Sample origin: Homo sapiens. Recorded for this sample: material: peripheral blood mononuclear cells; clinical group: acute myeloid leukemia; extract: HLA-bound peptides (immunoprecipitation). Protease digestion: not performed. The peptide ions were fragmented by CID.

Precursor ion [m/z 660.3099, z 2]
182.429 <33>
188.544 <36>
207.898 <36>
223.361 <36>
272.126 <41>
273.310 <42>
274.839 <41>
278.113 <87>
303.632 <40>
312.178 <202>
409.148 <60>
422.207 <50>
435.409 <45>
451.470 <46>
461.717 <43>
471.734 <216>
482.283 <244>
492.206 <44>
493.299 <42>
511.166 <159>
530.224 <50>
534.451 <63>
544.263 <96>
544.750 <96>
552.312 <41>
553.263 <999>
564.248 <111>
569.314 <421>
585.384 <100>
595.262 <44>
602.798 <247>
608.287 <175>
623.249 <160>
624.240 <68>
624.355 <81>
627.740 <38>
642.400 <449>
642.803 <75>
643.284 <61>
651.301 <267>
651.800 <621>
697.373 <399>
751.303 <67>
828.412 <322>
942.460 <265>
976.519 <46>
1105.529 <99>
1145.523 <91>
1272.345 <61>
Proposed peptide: DVYNMQSGIHR [almost certain]
Formula: C55H86N18O18S | Calculated mass: 1318.6088 Da | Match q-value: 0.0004 | From protein: WD repeat-containing protein 36 (WDR36, Q8NI36) | Precursor neutral mass: 1318.605 Da | Residues whose order the peaks leave open: G8-I9, H10-R11
Assigned peaks: 278.113: int YN; 312.178: y2; 471.734: y8 2+; 482.283: y4; 492.206: b4; 544.263: y9-H2O 2+; 544.750: y9-NH3 2+; 553.263: y9 2+; 564.248: b10-H2O 2+; 569.314: y5; 602.798: y10 2+; 623.249: b5; 651.301: precursor-H2O 2+; 651.800: precursor-NH3 2+; 697.373: y6; 751.303: b6; 828.412: y7; 942.460: y8; 1105.529: y9